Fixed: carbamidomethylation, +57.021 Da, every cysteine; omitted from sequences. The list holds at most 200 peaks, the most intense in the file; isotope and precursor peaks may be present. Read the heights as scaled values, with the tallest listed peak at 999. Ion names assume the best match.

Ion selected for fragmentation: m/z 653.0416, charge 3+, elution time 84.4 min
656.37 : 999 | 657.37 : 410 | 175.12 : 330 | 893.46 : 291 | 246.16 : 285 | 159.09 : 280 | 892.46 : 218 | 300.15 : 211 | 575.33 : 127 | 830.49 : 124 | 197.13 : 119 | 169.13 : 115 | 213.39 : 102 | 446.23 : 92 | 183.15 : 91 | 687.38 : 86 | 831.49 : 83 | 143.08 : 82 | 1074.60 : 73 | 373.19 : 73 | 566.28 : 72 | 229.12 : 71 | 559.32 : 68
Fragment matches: 656.37 y6 | 657.37 y6 isotope | 175.12 y1 | 246.16 y2 | 575.33 internal PGHLGL | 830.49 b9 | 197.13 internal VP | 169.13 internal VP-CO | 446.23 y4 | 831.49 b9 isotope | 143.08 b2 | 1074.60 b11 | 373.19 internal PFQ | 559.32 y5
Peptide call: AALPGHLGLPFQVPIAEAR
Certainty: 90%
Molecular formula: C91H145N25O23 | Monoisotopic mass: 1956.0945 Da | Mass error: +4.3 ppm | Intensity explained: 68% | Precursor neutral mass: 1956.103 Da

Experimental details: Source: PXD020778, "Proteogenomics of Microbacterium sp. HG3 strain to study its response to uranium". The origin of the sample is Microbacterium sp. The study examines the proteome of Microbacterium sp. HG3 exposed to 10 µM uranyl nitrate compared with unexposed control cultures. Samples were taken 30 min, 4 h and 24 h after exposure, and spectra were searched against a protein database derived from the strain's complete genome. Sample conditions: strain: HG3. Protease used: trypsin. Instrument | Q Exactive HF.